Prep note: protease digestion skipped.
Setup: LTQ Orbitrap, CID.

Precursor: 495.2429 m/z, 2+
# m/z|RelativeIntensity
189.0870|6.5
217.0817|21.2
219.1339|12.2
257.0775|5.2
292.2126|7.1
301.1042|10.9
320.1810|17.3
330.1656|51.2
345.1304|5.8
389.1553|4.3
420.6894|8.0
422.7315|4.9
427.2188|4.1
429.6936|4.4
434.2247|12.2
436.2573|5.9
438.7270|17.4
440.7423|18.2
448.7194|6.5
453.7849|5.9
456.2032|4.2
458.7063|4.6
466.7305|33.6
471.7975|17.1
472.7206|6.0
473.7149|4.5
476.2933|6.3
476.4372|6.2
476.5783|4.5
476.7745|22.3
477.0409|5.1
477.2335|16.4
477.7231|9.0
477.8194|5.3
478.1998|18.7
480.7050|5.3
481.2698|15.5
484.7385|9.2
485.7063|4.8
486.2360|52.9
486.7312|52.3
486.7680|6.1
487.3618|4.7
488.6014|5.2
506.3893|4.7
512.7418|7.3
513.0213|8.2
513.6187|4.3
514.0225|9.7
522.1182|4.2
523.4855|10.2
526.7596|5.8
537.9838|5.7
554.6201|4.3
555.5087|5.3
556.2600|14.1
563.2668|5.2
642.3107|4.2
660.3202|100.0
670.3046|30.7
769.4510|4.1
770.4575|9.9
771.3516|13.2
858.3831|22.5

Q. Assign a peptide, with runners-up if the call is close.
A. SELPENTSL
Probability correct: 99%

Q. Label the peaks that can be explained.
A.
a2: 189.0870
b2: 217.0817
y2: 219.1339
y3: 320.1810
b3: 330.1656
b4: 427.2188
y4: 434.2247
parent-H2O^2: 486.2360
parent-NH3^2: 486.7312
b5: 556.2600
y5: 563.2668
y6-H2O: 642.3107
y6: 660.3202
b6: 670.3046
b7: 771.3516
b8: 858.3831

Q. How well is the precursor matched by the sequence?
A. Theory gives m/z 495.2429; the error is then -0.1 ppm.